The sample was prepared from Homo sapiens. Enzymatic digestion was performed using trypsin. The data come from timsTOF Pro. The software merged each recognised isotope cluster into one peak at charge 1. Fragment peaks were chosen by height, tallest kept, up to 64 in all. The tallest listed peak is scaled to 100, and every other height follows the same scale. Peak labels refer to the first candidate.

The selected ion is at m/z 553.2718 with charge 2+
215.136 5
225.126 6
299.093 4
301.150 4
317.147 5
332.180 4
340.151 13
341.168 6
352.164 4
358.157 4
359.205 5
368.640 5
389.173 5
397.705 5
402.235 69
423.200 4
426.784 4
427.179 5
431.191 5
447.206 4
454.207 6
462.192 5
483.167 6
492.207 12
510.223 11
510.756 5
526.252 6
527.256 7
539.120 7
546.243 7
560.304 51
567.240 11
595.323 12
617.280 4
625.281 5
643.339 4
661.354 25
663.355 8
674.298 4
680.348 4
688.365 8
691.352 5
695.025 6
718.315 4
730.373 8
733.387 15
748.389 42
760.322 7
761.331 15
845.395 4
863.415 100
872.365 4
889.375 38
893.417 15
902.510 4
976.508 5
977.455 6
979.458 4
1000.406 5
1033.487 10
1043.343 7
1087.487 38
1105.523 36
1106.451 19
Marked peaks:
m/z 402.235: y(4)
m/z 560.304: y(6)
m/z 661.354: y(7)
m/z 748.389: y(8)
m/z 863.415: y(9)
m/z 976.508: y(10)
m/z 358.157: b(3)
m/z 546.243: b(5)
m/z 643.339: y(7)-H2O
m/z 730.373: y(8)-H2O
m/z 845.395: y(9)-H2O
m/z 423.200: y(9)-H2O++
m/z 225.126: b(2)-H2O
m/z 340.151: b(3)-H2O
m/z 427.179: b(4)-H2O
m/z 215.136: a(2)
Peptide call: ELDSTGTPTGK (confidence 0.99)
Modified residues: none
Elemental formula: C45H76N12O20
Precursor error: -0.8 ppm
Matched intensity: 46%
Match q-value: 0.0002
From protein: Cadherin-5 (CDH5, P33151)
Location: 449-459
Taxon: Homo sapiens
Precursor neutral mass: 1104.529 Da
Residues whose order the peaks leave open: G6-T7, P8-K11